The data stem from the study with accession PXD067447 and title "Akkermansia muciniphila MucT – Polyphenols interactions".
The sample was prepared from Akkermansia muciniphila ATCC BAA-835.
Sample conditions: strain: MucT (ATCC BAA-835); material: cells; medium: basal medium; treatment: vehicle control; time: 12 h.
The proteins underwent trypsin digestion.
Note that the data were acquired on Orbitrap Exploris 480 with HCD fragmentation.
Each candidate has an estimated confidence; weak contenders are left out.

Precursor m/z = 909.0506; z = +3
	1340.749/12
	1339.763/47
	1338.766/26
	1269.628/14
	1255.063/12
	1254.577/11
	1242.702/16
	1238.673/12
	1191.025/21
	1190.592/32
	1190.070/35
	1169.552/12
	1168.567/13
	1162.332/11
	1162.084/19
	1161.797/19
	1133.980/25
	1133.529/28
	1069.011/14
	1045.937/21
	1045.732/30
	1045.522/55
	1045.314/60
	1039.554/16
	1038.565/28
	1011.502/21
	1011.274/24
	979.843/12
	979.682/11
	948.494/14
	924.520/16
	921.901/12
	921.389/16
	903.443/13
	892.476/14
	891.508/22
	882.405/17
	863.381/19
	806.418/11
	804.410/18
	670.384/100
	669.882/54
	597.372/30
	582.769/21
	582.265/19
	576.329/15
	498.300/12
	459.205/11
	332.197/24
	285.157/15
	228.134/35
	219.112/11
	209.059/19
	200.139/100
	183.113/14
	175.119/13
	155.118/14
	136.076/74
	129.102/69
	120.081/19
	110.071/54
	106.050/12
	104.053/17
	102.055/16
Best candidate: IRLDVPTETEDMMNATDYEEYCS - 0.90
Mods: none | Chemical formula: C113H173N27O45S3 | Theoretical neutral mass: 2724.1241 Da | Share of listed intensity explained: 13% | Bonds covered: 6 of 22 | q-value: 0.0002 | Taxon: Akkermansia muciniphila | Neutral mass: 2724.130 Da | Order taken from the database: I1-D4, P6-E8, T9-D11, M12-Y21
Explained peaks: 136.076 Imm-Y, 597.372 b5, 209.059 y2, 104.053 Imm-M, 924.520 b8, 102.055 Imm-E, 1269.628 b11, 498.300 b4, 106.050 y1